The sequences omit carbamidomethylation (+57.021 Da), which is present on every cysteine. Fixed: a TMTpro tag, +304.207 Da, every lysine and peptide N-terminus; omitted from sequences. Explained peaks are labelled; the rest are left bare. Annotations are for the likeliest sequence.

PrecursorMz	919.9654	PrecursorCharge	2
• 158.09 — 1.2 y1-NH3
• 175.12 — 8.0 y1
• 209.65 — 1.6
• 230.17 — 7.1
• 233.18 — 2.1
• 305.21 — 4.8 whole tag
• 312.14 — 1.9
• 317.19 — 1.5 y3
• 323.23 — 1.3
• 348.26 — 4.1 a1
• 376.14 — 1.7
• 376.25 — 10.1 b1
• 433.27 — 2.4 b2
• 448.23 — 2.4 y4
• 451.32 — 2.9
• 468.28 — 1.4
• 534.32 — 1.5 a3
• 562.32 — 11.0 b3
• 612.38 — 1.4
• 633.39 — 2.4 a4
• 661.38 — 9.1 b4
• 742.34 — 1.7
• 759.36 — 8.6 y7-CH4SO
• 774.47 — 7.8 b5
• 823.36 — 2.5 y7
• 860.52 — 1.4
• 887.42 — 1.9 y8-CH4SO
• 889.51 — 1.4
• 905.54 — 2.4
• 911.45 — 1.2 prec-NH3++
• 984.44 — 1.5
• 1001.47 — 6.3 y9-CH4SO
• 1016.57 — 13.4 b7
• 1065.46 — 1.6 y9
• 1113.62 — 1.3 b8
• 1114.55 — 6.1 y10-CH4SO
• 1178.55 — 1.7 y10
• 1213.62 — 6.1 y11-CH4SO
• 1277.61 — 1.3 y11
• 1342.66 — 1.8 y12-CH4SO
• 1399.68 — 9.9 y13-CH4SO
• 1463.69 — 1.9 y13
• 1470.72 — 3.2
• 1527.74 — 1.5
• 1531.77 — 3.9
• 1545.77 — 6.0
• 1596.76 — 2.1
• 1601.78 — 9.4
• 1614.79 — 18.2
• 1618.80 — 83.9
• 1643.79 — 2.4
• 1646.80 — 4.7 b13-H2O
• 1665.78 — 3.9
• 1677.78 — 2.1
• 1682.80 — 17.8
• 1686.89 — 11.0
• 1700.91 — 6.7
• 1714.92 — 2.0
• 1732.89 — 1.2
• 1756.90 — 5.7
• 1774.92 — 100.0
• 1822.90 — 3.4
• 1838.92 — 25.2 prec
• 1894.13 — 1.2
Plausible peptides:
1. AGEVLNQPM(+15.99)MMAAR, probability 0.50
2. AGEVLNQPMM(+15.99)MAAR, probability 0.45
The fragments leave the site open.
Source protein: Vinculin (VCL, A0A9F2N7E9) | Protein positions: 890-903 | Precursor neutral mass: 1837.916 Da

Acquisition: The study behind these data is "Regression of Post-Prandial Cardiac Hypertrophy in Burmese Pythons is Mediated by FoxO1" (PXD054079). The specimen is from Python bivittatus. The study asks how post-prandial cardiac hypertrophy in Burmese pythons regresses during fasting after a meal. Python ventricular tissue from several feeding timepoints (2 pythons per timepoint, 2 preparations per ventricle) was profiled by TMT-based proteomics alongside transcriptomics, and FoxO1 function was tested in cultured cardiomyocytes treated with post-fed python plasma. Sample conditions: material: heart ventricle tissue; mixed: pooled feeding timepoints (TMT multiplex). The protease here was trypsin. Recorded on Q Exactive HF-X. Fragment m/z values are singly charged equivalents where a charge could be assigned, and as recorded otherwise.